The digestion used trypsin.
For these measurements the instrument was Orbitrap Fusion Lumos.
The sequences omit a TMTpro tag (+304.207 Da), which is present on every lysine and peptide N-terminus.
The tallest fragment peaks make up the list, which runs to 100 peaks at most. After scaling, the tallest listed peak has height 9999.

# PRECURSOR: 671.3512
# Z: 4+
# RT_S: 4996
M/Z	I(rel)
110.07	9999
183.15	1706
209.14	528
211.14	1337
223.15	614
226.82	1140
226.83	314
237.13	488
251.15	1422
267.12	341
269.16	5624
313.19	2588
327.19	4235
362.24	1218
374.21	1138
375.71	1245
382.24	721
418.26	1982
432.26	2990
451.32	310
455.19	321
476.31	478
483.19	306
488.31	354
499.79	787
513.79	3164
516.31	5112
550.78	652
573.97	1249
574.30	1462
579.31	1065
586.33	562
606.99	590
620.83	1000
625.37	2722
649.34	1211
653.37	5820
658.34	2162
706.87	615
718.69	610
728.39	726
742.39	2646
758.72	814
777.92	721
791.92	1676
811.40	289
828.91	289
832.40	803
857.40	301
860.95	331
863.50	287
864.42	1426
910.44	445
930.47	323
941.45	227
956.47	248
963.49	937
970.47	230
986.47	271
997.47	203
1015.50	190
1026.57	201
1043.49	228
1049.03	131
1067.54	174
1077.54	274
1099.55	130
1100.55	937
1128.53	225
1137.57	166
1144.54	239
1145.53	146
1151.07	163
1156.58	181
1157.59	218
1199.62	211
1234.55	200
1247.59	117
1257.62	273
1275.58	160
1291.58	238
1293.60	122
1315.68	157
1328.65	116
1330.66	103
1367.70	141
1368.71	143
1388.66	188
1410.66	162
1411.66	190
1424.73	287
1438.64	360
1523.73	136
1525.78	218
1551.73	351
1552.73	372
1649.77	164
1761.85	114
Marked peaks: 110.07 (immonium H), 183.15 (int(PL-CO)), 209.14 (int(VH-CO)), 211.14 (int(PL)), 237.13 (int(VH)), 251.15 (y2-H2O), 269.16 (y2), 327.19 (b4++), 362.24 (b1), 374.21 (int(PLY)), 375.71 (b5++), 382.24 (y3), 432.26 (b6++), 483.19 (int(YDGF)), 488.31 (a3), 513.79 (b7++), 516.31 (b3), 550.78 (y9++), 573.97 (b14+++), 574.30 (b14+++ isotope), 579.31 (b8++), 586.33 (y5), 606.99 (b15+++), 620.83 (b9-H2O++), 625.37 (a4), 649.34 (b10-H2O++), 653.37 (b4), 658.34 (b10++), 706.87 (b11++), 718.69 (b18+++), 742.39 (b12++), 791.92 (b13++), 828.91 (y15++), 863.50 (b6), 864.42 (y7), 910.44 (y16++), 963.49 (y8), 1026.57 (b7), 1049.03 (b17++), 1077.54 (b18++), 1100.55 (y9), 1151.07 (b19++), 1199.62 (y10), 1315.68 (b10), 1367.70 (y12), 1368.71 (y12 isotope), 1424.73 (y13), 1525.78 (y14)
Rank 1: GPGHPLYMTGPAVHVYDGFIHL (confidence 99%)
Modifications: only the fixed ones | Formula: C120[13C]7H185N29[15N]2O31S | Calculated monoisotopic mass: 2681.3749 Da | Intensity explained: 79% | Backbone bonds with an ion: 18 of 21 | Measured neutral mass: 2681.376 Da | Residues whose order the peaks leave open: P2-G3, Y16-D17, H21-L22